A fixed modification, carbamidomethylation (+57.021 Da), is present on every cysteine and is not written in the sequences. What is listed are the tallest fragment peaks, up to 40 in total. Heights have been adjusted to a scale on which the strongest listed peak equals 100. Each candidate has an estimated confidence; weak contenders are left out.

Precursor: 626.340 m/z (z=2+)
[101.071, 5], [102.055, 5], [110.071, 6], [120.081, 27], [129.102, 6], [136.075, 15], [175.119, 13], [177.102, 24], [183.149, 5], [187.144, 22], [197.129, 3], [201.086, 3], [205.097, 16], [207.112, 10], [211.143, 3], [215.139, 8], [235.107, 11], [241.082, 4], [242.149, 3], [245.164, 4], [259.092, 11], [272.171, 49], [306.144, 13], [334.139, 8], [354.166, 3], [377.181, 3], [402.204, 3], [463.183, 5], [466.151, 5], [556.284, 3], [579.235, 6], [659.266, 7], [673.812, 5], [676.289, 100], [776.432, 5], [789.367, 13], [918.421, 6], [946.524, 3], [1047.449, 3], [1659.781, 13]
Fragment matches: 175.119: y1 +R; 272.171: y2 +P; 776.432: y6; 235.107: b2 +AY; 306.144: b3 +A; 377.181: b4 +A; 207.112: a2; 242.149: internal AAV; 136.075: Y immonium
Call: AYAAVLYIDPR [high, 99%]
Modified residues: none
Monoisotopic mass: 1250.6659 Da
Intensity explained: 27%
Cleavages seen: 6 of 10
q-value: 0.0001
Protein's organism: Homo sapiens
Precursor neutral mass: 1250.665 Da
Order not fixed by the main ion series: A1-Y2, L6-D9

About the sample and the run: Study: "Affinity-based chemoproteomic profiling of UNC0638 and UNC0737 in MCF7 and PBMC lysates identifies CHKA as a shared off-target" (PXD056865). The sample comes from Homo sapiens. Peptides were produced with trypsin as the protease. The mass spectrometer was Q Exactive. Charge deconvolution was applied to those fragments whose charge was readable.